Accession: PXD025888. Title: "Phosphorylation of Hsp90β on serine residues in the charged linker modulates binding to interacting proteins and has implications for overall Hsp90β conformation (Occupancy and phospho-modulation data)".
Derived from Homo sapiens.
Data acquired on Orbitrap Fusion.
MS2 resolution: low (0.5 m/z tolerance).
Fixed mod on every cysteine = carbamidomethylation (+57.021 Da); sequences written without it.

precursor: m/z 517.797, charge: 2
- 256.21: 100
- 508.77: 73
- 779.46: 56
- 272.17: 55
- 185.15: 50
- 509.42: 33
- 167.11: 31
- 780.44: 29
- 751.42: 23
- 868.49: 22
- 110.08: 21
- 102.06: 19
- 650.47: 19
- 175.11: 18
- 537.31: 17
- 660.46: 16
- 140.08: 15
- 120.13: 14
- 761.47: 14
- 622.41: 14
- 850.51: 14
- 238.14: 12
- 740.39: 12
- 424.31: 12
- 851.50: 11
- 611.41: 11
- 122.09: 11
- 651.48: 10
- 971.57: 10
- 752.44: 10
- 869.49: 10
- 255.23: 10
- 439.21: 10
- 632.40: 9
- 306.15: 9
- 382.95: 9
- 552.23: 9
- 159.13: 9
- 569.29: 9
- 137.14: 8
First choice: R[Label:13C(6)15N(4)]QELLEAR[Label:13C(6)15N(4)]
Certainty: confident
Modified residues: a heavy SILAC label on R1 and a heavy SILAC label on R8
Elemental formula: C30[13C]12H75N7[15N]8O14
Matched intensity: 65%
Measured neutral mass: 1033.579 Da
Interpreted peaks:
  167.11 y1-H2O
  185.15 y1
  238.14 y2-H2O
  256.21 y2
  306.15 y5 2+
  424.31 b3
  508.77 prec-H2O 2+
  537.31 b4
  611.41 y5
  622.41 a5
  632.40 b5-H2O
  650.47 b5
  651.48 b5 isotope
  740.39 y6
  751.42 a6
  761.47 b6-H2O
  779.46 b6
  780.44 b6 isotope
  850.51 b7
  868.49 y7
  869.49 y7 isotope